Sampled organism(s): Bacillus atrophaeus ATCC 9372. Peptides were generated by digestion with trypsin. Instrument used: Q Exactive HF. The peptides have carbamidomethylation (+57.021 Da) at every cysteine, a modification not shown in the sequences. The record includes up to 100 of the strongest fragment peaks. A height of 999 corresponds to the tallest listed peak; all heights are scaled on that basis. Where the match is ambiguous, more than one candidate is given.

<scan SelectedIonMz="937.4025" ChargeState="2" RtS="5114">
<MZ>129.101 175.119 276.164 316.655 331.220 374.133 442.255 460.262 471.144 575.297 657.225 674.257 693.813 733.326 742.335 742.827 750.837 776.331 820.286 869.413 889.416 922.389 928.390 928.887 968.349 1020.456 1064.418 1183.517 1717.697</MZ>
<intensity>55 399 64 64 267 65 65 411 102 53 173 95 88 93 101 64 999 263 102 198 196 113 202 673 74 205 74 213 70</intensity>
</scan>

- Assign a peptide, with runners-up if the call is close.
  * SGNDNWYMLSMDERR 0.99

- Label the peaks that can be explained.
  - y1, 175.12
- y2, 331.22
- b4, 374.13
- y3-H2O, 442.26
- y3, 460.26
- b5-NH3, 471.14
- y4, 575.30
- b6-NH3, 657.23
- b6, 674.26
- y10 2+, 693.81
- y11-NH3 2+, 742.34
- y11 2+, 750.84
- y6-NH3, 776.33
- b7-NH3, 820.29
- y7-NH3, 889.42
- precursor-H2O 2+, 928.39
- precursor-NH3 2+, 928.89
- b8, 968.35
- y8-NH3, 1020.46
- b9-NH3, 1064.42
- y9-NH3, 1183.52

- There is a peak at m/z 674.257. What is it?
  m/z 674.257 is labelled b6, which refers to the first 6 residues (SGNDNW), charge 1+.

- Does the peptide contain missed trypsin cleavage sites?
  Missed cleavage count: 1; located after R14.

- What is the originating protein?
  Coproheme decarboxylase (chdC, A0ABN3ZEB8), residues 157 to 171.

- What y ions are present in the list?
  y1, y2, y3, y4, y10 and y11.